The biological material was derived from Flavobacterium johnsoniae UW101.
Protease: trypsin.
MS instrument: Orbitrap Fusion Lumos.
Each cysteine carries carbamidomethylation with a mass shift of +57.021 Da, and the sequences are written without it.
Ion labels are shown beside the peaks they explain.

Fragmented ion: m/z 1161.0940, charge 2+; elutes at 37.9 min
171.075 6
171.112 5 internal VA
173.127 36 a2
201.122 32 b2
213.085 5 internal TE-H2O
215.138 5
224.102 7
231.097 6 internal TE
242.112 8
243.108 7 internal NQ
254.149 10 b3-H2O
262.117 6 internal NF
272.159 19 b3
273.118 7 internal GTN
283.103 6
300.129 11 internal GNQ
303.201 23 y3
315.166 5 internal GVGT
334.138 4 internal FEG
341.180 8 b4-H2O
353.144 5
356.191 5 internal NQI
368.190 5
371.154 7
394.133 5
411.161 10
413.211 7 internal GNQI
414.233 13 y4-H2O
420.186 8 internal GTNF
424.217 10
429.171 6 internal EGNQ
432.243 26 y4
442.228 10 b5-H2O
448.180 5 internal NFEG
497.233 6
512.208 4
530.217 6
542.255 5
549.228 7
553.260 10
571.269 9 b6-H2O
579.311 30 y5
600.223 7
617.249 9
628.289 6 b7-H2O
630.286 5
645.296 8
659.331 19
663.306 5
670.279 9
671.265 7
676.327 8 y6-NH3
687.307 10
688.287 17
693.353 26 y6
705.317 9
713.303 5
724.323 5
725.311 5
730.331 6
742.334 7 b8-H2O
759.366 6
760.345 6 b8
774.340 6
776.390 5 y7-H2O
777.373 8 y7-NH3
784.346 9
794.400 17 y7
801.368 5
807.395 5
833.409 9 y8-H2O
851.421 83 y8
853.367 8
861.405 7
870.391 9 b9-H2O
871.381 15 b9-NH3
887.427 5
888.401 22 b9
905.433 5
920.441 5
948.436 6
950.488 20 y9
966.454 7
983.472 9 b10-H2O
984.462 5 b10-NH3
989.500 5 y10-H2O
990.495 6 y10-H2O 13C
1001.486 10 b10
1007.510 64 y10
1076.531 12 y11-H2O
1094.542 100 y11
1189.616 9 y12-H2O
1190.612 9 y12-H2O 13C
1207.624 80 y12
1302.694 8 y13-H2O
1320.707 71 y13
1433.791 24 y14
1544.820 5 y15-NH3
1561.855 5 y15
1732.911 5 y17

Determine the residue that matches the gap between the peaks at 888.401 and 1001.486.
The match is leucine or isoleucine (L/I): gap 113.085, residue mass 113.084.

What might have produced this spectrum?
{"TVASTEGNQIILSGVGTNFEGVK": 0.99}

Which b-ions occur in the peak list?
b2, b3, b8, b9 and b10.

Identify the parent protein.
Candidate alpha-L-fucosidase Glycoside hydrolase family 95 (Fjoh_4083, A5FCI4), residues 196 to 218.

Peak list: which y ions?
y3, y4, y5, y6, y7, y8, y9, y10, y11, y12, y13, y14, y15 and y17.